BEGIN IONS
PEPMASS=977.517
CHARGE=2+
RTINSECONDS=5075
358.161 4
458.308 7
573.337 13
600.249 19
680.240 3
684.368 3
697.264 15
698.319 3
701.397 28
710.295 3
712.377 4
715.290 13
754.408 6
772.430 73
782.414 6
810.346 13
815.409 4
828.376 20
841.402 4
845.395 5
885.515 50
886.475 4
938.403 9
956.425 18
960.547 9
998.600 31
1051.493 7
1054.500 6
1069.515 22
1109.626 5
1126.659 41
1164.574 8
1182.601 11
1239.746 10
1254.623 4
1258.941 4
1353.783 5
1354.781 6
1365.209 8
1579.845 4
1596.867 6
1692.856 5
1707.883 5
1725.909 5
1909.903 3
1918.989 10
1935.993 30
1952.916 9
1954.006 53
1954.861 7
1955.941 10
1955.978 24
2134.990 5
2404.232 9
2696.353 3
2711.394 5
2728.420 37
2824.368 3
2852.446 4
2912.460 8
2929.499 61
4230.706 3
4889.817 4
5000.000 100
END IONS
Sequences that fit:
- DLQDENLQLLAQDGLLR: secure
Molecular formula: C83H140N24O30
Matched intensity: 40%
Bond coverage: 10 of 16
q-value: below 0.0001
Observed mass: 1953.019 Da
Stretches of unproven order: D1-L2, Q3-E5, G14-R17
Annotation: 772.430 = y7, 885.515 = y8, 1126.659 = y10, 998.600 = y9, 701.397 = y6, 1069.515 = b9, 828.376 = b7, 956.425 = b8, 573.337 = y5, 715.290 = b6, 1182.601 = b10, 1239.746 = y11, 458.308 = y4, 1354.781 = y12 iso1, 1725.909 = y15, 1109.626 = y10-NH3, 1353.783 = y12, 1579.845 = y14-H2O, 684.368 = y6-NH3

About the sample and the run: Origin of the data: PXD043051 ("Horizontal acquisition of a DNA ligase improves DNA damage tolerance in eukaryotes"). The specimen is from Adineta vaga. Sample details: material: whole animal soluble protein extract. The sample was digested using trypsin. Tandem mass spectra were obtained on timsTOF Pro.